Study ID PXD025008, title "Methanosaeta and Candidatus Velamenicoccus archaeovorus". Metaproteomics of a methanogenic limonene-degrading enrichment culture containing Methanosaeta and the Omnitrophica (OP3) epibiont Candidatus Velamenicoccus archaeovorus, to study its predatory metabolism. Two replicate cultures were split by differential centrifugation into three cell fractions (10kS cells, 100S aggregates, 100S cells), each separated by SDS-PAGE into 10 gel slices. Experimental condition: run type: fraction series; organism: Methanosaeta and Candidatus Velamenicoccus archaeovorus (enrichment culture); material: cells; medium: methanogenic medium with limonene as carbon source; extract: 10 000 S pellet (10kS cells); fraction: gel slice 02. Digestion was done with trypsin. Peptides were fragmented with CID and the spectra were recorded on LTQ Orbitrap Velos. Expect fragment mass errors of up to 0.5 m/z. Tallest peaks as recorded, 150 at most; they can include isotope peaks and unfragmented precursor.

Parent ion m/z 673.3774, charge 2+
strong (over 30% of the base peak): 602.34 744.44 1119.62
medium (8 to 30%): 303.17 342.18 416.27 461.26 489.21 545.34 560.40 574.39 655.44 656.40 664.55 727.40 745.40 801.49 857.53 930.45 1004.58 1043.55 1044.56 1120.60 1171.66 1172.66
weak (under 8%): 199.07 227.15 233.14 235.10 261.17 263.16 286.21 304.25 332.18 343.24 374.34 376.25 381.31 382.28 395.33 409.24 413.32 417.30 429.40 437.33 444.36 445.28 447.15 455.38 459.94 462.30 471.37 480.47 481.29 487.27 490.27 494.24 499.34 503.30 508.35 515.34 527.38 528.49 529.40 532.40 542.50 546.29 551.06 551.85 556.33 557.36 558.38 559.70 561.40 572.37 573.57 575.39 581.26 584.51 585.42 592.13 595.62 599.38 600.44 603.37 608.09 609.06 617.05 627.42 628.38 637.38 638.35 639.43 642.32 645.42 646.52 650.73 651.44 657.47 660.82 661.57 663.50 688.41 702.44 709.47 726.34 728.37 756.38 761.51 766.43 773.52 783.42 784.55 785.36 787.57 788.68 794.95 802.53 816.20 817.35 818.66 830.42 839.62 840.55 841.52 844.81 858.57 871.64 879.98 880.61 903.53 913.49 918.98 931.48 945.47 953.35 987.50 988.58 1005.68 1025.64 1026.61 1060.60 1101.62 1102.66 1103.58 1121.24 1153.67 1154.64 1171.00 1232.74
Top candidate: ILDFIAQELQR
Confidence: firm
Modified residues: none | Chemical formula: C61H100N16O18 | Monoisotopic mass: 1344.7402 Da | Mass error: +0.1 ppm | Intensity explained: 78% | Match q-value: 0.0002 | Residues whose order the peaks leave open: A6-Q7
Identified fragments:
199.07,a2
227.15,b2
303.17,y2
342.18,b3
416.27,y3
417.30,y3 isotope
461.26,a4
489.21,b4
490.27,b4 isotope
545.34,y4
546.29,y4 isotope
560.40,y9++
574.39,a5
602.34,b5
603.37,b5 isotope
617.05,y10++
645.42,a6
655.44,b6-H2O
664.55,prec-H2O++
726.34,y6-H2O
727.40,y6-NH3
728.37,y6-NH3 isotope
744.44,y6
745.40,y6 isotope
801.49,b7
802.53,b7 isotope
840.55,y7-NH3
841.52,y7-NH3 isotope
857.53,y7
858.57,y7 isotope
930.45,b8
931.48,b8 isotope
1004.58,y8
1005.68,y8 isotope
1043.55,b9
1044.56,b9 isotope
1102.66,y9-NH3
1103.58,y9-NH3 isotope
1119.62,y9
1120.60,y9 isotope
1171.66,b10
1172.66,b10 isotope